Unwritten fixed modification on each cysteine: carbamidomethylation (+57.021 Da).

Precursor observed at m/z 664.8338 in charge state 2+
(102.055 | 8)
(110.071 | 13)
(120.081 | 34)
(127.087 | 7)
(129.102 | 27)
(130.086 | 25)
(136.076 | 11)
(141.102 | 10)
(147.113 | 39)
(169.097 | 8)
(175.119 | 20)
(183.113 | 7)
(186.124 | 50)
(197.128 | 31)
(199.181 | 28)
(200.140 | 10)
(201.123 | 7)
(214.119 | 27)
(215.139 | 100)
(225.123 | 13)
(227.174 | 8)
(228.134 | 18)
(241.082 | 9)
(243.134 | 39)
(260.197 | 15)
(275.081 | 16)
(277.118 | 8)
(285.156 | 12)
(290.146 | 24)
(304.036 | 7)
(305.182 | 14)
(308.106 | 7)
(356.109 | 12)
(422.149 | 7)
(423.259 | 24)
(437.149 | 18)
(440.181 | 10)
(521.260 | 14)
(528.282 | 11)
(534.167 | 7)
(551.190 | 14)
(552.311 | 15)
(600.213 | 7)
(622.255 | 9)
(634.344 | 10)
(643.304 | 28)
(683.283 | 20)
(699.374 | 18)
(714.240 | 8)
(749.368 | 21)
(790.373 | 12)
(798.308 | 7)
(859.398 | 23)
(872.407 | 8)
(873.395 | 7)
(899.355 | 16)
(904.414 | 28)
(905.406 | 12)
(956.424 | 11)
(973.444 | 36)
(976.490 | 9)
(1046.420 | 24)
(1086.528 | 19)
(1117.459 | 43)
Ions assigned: 147.113 (y1), 260.197 (y2), 423.259 (y3), 699.374 (y5), 859.398 (y6), 973.444 (y7), 1086.528 (y8), 243.134 (b2), 129.102 (y1-18), 130.086 (y1-17), 956.424 (y7-17), 225.123 (b2-18), 102.055 (a1), 215.139 (a2), 422.149 (internal NCF), 437.149 (internal CFE), 440.181 (internal FEY), 551.190 (internal NCFE), 600.213 (internal CFEY), 120.081 (immonium F), 136.076 (immonium Y)
First choice: ELLNCFEYIK, probability 0.99
Calculated monoisotopic mass: 1327.6482 Da | Error: +3.6 ppm | Bonds covered: 7 of 9 | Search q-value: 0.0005 | Source protein: site-specific DNA-methyltransferase (adenine-specific) (HCBAA847_0114, A0AAI8MKM4) | Protein positions: 9-18 | Organism: Helicobacter cinaedi | Measured neutral mass: 1327.653 Da | Residues whose order the peaks leave open: E1-L2, F6-E7

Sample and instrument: Sample organism: Helicobacter cinaedi CCUG 18818 = ATCC BAA-847. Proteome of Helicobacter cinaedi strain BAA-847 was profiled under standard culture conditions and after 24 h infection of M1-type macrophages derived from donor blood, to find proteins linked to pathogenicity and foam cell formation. Recorded for this sample: strain: ATCC BAA-847. Protease: trypsin. Instrument for these spectra: Q Exactive HF.